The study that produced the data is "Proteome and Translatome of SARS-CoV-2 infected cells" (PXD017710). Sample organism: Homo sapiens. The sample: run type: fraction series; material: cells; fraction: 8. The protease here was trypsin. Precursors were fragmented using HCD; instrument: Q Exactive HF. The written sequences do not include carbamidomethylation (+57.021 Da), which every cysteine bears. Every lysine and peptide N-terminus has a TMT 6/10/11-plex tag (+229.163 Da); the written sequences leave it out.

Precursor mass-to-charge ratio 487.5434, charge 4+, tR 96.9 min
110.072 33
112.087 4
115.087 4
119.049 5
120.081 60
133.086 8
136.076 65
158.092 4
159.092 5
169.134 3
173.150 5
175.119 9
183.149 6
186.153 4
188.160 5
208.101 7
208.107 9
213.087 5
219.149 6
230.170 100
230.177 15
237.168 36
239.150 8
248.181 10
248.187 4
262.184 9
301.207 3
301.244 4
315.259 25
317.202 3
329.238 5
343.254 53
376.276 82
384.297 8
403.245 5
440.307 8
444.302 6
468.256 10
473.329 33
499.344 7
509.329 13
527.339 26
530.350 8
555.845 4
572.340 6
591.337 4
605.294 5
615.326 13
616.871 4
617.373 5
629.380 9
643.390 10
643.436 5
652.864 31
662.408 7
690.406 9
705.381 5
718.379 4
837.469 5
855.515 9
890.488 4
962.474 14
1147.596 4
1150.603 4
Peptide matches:
- LPSYFVRPDLGPK | secure, 99%
PTMs: only the fixed ones; Elemental formula: C87[13C]8H149N19[15N]2O22; Precursor mass error: +2.6 ppm; Matched intensity: 70%; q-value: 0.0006; From protein: Lysine-specific demethylase 3B (KDM3B, Q7LBC6); Species: Homo sapiens; Residues the ladder does not order: V6-R7, P8-D9
Annotation: 112.087 is imm(R-NH3), 120.081 is imm(F), 136.076 is imm(Y), 213.087 is int. PD, 230.170 is cleaved tag, 237.168 is y2^2, 315.259 is a1, 343.254 is b1, 376.276 is y1, 403.245 is int. FVR, 440.307 is b2, 468.256 is int. VRPD, 473.329 is y2, 499.344 is a3, 509.329 is b3-H2O, 527.339 is b3, 530.350 is y3, 555.845 is y8^2, 629.380 is y9^2, 643.436 is y4, 652.864 is b9^2, 662.408 is a4, 690.406 is b4, 837.469 is b5, 855.515 is y6